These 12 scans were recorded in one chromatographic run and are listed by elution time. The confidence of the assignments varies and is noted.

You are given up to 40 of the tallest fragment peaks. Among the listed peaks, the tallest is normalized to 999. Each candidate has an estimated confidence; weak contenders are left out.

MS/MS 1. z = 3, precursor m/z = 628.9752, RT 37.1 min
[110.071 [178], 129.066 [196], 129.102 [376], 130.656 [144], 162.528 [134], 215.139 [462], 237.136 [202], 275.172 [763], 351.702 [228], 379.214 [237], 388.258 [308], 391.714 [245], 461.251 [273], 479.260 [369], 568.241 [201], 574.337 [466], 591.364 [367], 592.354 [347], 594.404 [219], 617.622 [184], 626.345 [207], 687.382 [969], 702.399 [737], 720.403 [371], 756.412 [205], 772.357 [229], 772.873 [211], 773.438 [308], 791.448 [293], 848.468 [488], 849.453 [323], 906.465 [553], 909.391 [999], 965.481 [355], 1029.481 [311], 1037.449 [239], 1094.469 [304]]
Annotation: 110.071 = immonium H | 129.066 = internal-AG | 129.102 = y1-H2O | 215.139 = a2 | 237.136 = internal-VH | 275.172 = y3 | 351.702 = b6-H2O 2+ | 388.258 = y4 | 461.251 = b4-H2O | 479.260 = b4 | 574.337 = b5-H2O | 592.354 = b5 | 687.382 = y7 | 702.399 = b6-H2O | 720.403 = b6 | 772.357 = y14 2+ | 773.438 = b7-H2O | 791.448 = b7 | 848.468 = b8 | 909.391 = y8 | 1037.449 = y9 | 1094.469 = y10
Suggested sequence: EIVHIQAGQC(cys)GNQIGAK, toss-up; EIVHLQAGQC(cys)GNQIGAK, toss-up

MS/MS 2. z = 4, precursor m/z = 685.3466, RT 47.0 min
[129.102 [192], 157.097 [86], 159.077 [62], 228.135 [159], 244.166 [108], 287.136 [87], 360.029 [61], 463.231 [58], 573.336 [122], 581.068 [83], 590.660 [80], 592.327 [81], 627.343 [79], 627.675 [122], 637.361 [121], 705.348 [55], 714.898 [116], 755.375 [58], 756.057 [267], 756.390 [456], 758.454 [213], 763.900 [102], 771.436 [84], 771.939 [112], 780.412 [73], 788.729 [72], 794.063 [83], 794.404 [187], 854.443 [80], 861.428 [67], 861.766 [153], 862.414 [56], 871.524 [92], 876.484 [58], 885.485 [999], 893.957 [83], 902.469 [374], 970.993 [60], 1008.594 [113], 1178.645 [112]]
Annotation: 129.102 = a2 | 157.097 = b2 | 228.135 = b3 | 463.231 = internal-PVEH | 573.336 = y5 | 637.361 = y11 2+ | 756.057 = y21 3+ | 756.390 = y21 3+ isotope | 758.454 = y7 | 780.412 = y15 2+ | 794.063 = y22 3+ | 794.404 = y22 3+ isotope | 861.428 = y24 3+ | 861.766 = y24 3+ isotope | 893.957 = y17-NH3 2+ | 902.469 = y17 2+ | 970.993 = y18 2+ | 1008.594 = y9
Suggested sequence: GVAMNPVEHPFGGGN(deam)HQHIGKPSTIR, very likely
Protein: Large ribosomal subunit protein uL2 (RPL8, P62917); Location: 201-226

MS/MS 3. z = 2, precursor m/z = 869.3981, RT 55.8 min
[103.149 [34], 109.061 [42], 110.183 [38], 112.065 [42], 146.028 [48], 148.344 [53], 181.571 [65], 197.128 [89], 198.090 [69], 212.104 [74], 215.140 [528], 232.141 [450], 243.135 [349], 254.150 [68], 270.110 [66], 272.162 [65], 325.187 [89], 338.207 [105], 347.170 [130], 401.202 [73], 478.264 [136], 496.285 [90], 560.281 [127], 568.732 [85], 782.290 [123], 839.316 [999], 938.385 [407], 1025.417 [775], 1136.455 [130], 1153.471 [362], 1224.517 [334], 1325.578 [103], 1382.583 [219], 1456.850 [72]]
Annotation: 215.140 = a2 | 232.141 = y2 | 243.135 = b2 | 254.150 = internal-LGT-H2O | 272.162 = internal-LGT | 338.207 = b3-H2O | 347.170 = y3 | 560.281 = y5 | 568.732 = y10-NH3 2+ | 782.290 = y6 | 839.316 = y7 | 938.385 = y8 | 1025.417 = y9 | 1136.455 = y10-NH3 | 1153.471 = y10 | 1224.517 = y11 | 1382.583 = y13
Suggested sequence: EILGTAQSVGC(cys)NVDGR, very likely
Protein: Large ribosomal subunit protein uL11 (RPL12, P30050); Location: 131-146

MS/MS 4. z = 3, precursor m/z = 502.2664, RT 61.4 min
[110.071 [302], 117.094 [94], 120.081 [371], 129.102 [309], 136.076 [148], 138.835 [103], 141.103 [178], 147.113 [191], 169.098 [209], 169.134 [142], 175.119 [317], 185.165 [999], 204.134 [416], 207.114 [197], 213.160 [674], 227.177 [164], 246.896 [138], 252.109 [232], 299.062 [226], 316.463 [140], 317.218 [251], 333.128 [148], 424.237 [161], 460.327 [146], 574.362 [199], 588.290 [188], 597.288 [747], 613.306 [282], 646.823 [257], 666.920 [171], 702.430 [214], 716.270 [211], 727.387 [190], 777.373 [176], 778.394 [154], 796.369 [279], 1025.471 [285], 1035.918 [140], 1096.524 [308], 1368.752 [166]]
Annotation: 129.102 = y1-H2O | 141.103 = internal-PA-CO | 147.113 = y1 | 169.098 = internal-PA | 185.165 = a2 | 204.134 = y2 | 213.160 = b2 | 227.177 = internal-LI | 317.218 = y3 | 574.362 = y6 | 588.290 = y11-H2O 2+ | 597.288 = y11 2+ | 646.823 = y12 2+ | 796.369 = y7 | 1025.471 = y9 | 1096.524 = y10
Suggested sequence: LVVPATQC(cys)GSLIGK, very likely
Protein: Poly(rC)-binding protein 1 (PCBP1, Q15365); Location: 102-115

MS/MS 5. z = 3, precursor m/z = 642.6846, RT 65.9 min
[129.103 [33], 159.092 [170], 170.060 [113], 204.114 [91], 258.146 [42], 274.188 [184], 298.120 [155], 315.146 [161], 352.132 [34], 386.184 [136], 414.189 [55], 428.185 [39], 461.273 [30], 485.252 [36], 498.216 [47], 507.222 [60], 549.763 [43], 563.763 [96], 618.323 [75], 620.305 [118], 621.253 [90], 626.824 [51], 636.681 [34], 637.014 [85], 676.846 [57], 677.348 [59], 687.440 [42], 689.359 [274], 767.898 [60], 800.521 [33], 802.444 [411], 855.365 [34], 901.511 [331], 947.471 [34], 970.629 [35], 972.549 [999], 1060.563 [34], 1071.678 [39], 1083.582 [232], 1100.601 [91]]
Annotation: 129.103 = y1-H2O | 258.146 = y2-NH3 | 428.185 = b6 2+ | 461.273 = y4 | 498.216 = b8-H2O 2+ | 507.222 = b8 2+ | 563.763 = b9 2+ | 620.305 = b10 2+ | 621.253 = b4 | 636.681 = precursor-H2O 3+ | 637.014 = precursor-NH3 3+ | 676.846 = b11 2+ | 677.348 = b11 2+ isotope | 687.440 = y6 | 767.898 = b13-H2O 2+ | 800.521 = y7 | 855.365 = b6 | 970.629 = y9 | 1071.678 = y10
Suggested sequence: C(cys)RIEPHTGLLLLSVQK, very likely
Protein: Desmoplakin (DSP, P15924); Location: 2190-2205

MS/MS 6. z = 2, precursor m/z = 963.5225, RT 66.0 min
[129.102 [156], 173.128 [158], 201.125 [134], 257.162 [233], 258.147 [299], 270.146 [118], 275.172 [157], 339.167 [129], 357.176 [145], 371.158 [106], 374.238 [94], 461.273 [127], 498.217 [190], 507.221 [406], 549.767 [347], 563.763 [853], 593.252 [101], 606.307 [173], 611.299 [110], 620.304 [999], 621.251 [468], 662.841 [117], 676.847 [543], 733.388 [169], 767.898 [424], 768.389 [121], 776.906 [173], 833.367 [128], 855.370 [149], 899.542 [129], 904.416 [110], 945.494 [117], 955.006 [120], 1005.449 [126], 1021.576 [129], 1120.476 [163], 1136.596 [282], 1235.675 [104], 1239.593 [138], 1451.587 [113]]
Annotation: 129.102 = y1-H2O | 173.128 = internal-LS-CO | 201.125 = internal-LS | 257.162 = y2-H2O | 258.147 = y2-NH3 | 275.172 = y2 | 374.238 = y3 | 461.273 = y4 | 498.217 = b8-H2O 2+ | 507.221 = b8 2+ | 563.763 = b9 2+ | 593.252 = a4 | 611.299 = b10-H2O 2+ | 620.304 = b10 2+ | 621.251 = b4 | 676.847 = b11 2+ | 733.388 = b12 2+ | 767.898 = b13-H2O 2+ | 768.389 = b13-NH3 2+ | 776.906 = b13 2+ | 855.370 = b6 | 955.006 = precursor-NH3 2+ | 1239.593 = b10
Suggested sequence: C(cys)RIEPHTGLLLLSVQK, very likely
Protein: Desmoplakin (DSP, P15924); Location: 2190-2205

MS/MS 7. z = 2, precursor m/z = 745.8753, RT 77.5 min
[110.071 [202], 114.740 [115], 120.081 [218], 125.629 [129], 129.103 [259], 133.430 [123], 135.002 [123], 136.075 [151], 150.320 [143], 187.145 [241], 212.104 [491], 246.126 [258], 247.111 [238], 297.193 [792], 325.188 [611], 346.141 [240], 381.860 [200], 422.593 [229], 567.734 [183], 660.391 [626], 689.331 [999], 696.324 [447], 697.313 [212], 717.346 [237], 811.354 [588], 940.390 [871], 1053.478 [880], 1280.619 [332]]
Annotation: 212.104 = internal-PGG | 297.193 = a4 | 325.188 = b4 | 689.331 = y12 2+ | 696.324 = y5 | 811.354 = y6 | 940.390 = y7 | 1053.478 = y8 | 1280.619 = y11
Suggested sequence: IPGGIIEDSC(cys)VLR, very likely
Protein: T-complex protein 1 subunit gamma (CCT3, P49368); Location: 204-216

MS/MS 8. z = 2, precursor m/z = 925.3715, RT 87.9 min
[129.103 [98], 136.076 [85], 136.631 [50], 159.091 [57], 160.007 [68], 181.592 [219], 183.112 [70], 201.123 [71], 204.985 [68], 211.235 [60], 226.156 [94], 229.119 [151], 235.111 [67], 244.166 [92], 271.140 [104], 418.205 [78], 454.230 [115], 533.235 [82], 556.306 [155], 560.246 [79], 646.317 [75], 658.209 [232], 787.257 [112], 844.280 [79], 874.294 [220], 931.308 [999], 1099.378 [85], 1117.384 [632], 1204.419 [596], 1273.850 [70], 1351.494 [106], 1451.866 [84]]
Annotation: 159.091 = immonium W | 201.123 = a2 | 229.119 = b2 | 271.140 = internal-VGN | 646.317 = b6 | 658.209 = y4 | 787.257 = y5 | 874.294 = y6 | 931.308 = y7 | 1099.378 = y8-H2O | 1117.384 = y8 | 1204.419 = y9 | 1351.494 = y10
Suggested sequence: LDVGNFSWGSEC(cys)C(cam)TR, very likely
Protein: Small ribosomal subunit protein eS8 (RPS8, P62241); Location: 60-74

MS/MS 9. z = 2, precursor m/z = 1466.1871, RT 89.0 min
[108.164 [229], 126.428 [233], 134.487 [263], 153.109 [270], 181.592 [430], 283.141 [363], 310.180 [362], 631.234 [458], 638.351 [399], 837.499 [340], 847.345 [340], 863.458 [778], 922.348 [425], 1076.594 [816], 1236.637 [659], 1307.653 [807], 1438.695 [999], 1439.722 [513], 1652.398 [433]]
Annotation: 283.141 = internal-PQG | 310.180 = y2 | 631.234 = b7-H2O | 638.351 = y6 | 863.458 = y8 | 922.348 = b9 | 1076.594 = y10 | 1236.637 = y11 | 1307.653 = y12 | 1438.695 = y13
Suggested sequence: VGMGC(cam)GSIC(cam)ITQEVMAC(cam)GRPQGTAVYK at M+1, very likely
Protein: Inosine-5'-monophosphate dehydrogenase 1 (IMPDH1, P20839); Location: 323-349

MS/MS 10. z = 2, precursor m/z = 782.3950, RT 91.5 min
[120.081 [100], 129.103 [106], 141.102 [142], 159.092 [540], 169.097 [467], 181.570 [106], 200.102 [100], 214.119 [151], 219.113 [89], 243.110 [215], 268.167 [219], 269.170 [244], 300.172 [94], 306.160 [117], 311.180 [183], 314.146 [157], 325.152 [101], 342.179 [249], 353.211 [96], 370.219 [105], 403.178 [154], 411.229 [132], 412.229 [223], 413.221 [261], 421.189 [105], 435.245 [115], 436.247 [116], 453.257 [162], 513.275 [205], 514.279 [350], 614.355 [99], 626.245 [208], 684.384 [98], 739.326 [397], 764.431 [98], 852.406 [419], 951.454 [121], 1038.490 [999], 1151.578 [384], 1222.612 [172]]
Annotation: 159.092 = immonium W | 200.102 = internal-QA | 214.119 = b2 | 243.110 = internal-NQ | 300.172 = internal-IW | 314.146 = internal-NQA | 325.152 = b3-NH3 | 342.179 = b3 | 413.221 = b4 | 626.245 = y5 | 739.326 = y6 | 852.406 = y7 | 1038.490 = y8 | 1151.578 = y9 | 1222.612 = y10
Suggested sequence: VNQAIWLLC(cys)TGAR, very likely
Protein: Small ribosomal subunit protein uS7 (RPS5, P46782); Location: 147-159

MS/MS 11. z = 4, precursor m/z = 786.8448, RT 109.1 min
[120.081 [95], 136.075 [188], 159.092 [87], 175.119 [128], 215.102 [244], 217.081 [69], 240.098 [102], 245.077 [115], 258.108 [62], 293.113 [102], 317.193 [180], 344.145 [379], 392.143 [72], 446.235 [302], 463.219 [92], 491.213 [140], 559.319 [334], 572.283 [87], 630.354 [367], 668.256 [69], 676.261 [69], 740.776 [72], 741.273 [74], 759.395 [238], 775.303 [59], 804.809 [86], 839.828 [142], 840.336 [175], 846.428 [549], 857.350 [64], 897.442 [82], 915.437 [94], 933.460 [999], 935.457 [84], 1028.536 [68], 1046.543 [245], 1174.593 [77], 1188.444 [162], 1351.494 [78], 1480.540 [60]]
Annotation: 120.081 = immonium F | 136.075 = immonium Y | 175.119 = y1 | 215.102 = b2 | 217.081 = internal-SE | 240.098 = internal-EQ-H2O | 245.077 = internal-DE | 258.108 = internal-EQ | 293.113 = internal-EY | 317.193 = y3 | 344.145 = b3 | 392.143 = internal-DEF | 446.235 = y4 | 463.219 = a4 | 491.213 = b4 | 559.319 = y5 | 630.354 = y6 | 759.395 = y7 | 775.303 = b13 2+ | 839.828 = b14 2+ | 840.336 = b14 2+ isotope | 846.428 = y8 | 933.460 = y9 | 1028.536 = y10-H2O | 1046.543 = y10 | 1174.593 = y11
Suggested sequence: VDEFPLC(cys)GHMVSDEYEQLSSEALEAAR, likely

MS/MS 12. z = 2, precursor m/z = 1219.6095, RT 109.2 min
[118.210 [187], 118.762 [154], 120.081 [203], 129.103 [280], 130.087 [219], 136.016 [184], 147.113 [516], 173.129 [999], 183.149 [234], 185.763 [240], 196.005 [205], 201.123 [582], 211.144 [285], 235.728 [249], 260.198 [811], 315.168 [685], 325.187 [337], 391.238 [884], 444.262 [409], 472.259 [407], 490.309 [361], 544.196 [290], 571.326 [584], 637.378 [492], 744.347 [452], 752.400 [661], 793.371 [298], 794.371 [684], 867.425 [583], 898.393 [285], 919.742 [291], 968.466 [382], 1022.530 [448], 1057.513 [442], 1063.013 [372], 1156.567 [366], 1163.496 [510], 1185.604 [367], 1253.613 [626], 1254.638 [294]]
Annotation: 120.081 = immonium F | 129.103 = y1-H2O | 130.087 = y1-NH3 | 147.113 = y1 | 173.129 = a2 | 183.149 = internal-PL-CO | 201.123 = b2 | 211.144 = internal-PL | 260.198 = y2 | 315.168 = b3 | 325.187 = internal-INP | 391.238 = y3 | 490.309 = y4 | 571.326 = internal-PLGGFV | 637.378 = y5 | 752.400 = y6 | 867.425 = y7 | 968.466 = y8 | 1022.530 = b10 | 1185.604 = b11 | 1253.613 = y11
Suggested sequence: SINPLGGFVHYGEVTN(deam)DFVMLK, near certain
Protein: Large ribosomal subunit protein uL3 (RPL3, P39023); Location: 313-334

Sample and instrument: In terms of species, the sample is from Homo sapiens. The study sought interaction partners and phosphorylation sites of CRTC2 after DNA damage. Experimental condition: strain: HCCLM3; material: cells; treatment: ionizing irradiation; extract: CRTC2 pull-down, tryptic digest. The proteins had been digested by trypsin. These are HCD spectra acquired on Orbitrap Eclipse.